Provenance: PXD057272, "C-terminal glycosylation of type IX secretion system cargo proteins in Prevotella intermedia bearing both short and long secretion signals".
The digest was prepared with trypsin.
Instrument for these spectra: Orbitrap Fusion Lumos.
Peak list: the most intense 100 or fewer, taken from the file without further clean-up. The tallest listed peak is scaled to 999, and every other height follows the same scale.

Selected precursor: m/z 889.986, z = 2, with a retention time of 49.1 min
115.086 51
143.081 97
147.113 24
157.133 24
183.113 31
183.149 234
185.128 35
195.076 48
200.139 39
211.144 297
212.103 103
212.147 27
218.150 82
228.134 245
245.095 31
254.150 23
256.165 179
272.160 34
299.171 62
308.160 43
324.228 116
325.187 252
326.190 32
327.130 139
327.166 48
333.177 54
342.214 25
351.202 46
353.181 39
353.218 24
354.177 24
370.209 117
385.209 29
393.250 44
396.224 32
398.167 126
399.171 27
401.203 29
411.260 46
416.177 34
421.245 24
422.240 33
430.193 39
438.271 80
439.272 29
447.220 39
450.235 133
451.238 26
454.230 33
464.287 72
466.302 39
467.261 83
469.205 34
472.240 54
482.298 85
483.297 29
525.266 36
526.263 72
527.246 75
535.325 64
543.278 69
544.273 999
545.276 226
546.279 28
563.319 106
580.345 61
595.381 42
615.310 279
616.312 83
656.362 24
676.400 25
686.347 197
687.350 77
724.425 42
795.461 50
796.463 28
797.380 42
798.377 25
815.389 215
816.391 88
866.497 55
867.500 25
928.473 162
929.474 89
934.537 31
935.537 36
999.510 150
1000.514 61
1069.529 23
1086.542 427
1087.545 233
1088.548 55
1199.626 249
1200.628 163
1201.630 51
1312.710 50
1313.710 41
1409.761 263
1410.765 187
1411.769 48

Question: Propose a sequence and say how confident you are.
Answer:
- AALNPIISAIEAAPNDAK - confident, 99%

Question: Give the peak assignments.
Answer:
115.09,a2
143.08,b2
147.11,y1
157.13,int. AL-CO
183.15,int. PI-CO
185.13,int. AL
200.14,y2-H2O
211.14,int. PI
212.10,int. NP
212.15,int. PI isotope
218.15,y2
228.13,int. LN
254.15,int. ISA-H2O
256.17,b3
272.16,int. ISA
299.17,int. ALN
324.23,int. PII
325.19,int. LNP
326.19,int. LNP isotope
327.13,int. PND
333.18,y3
342.21,a4
353.18,b4-NH3
354.18,int. AAPN
370.21,b4
385.21,int. AIEA
396.22,int. ALNP
398.17,int. APND
399.17,int. APND isotope
401.20,int. SAIE
411.26,int. PIIS
430.19,y4-NH3
438.27,int. LNPI
439.27,int. LNPI isotope
447.22,y4
450.24,b5-NH3
451.24,b5-NH3 isotope
467.26,b5
482.30,int. PIISA
483.30,int. PIISA isotope
526.26,y5-H2O
527.25,y5-NH3
544.27,y5
545.28,y5 isotope
546.28,y5 2nd isotope
563.32,b6-NH3
580.35,b6
595.38,int. PIISAI
615.31,y6
616.31,y6 isotope
676.40,b7-NH3
686.35,y7
687.35,y7 isotope
797.38,y8-H2O
798.38,y8-H2O isotope
815.39,y8
816.39,y8 isotope
928.47,y9
929.47,y9 isotope
999.51,y10
1000.51,y10 isotope
1086.54,y11
1087.55,y11 isotope
1088.55,y11 2nd isotope
1199.63,y12
1200.63,y12 isotope
1201.63,y12 2nd isotope
1312.71,y13
1313.71,y13 isotope
1409.76,y14
1410.77,y14 isotope
1411.77,y14 2nd isotope